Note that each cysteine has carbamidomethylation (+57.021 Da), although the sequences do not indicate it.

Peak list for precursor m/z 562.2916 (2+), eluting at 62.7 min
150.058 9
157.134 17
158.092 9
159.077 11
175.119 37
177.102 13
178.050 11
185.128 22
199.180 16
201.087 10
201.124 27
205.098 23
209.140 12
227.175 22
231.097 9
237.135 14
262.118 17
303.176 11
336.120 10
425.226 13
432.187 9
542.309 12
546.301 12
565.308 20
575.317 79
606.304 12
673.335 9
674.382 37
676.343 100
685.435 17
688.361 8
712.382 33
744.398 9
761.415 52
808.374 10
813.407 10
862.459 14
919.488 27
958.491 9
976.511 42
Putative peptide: FGGTSVGTLER
Certainty: 99%
Elemental formula: C48H78N14O17
Precursor error: +1.5 ppm
Intensity explained: 47%
Cleavages seen: 7 of 10
From protein: Aspartokinase (lysC, O67221)
Protein positions: 8-18
Protein's organism: Aquifex aeolicus
Precursor neutral mass: 1122.569 Da
Ions assigned: y1-NH3 at 158.092, internal-GT at 159.077, y1 at 175.119, a2 at 177.102, b2 at 205.098, b3 at 262.118, b5-H2O at 432.187, y5 at 575.317, y6 at 674.382, y7-NH3 at 744.398, y7 at 761.415, y8 at 862.459, y9 at 919.488, y10-H2O at 958.491, y10 at 976.511

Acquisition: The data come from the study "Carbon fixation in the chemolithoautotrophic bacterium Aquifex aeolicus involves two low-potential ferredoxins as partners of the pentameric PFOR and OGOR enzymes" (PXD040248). Species of origin: Aquifex aeolicus. Sample conditions: strain: VF5; material: cells; medium: SME mineral medium with thiosulfate under H2/CO2; time: late exponential phase; extract: total protein extract (5% SDS), S-Trap digestion. The digestion used trypsin. Spectra were recorded on Q Exactive using HCD fragmentation.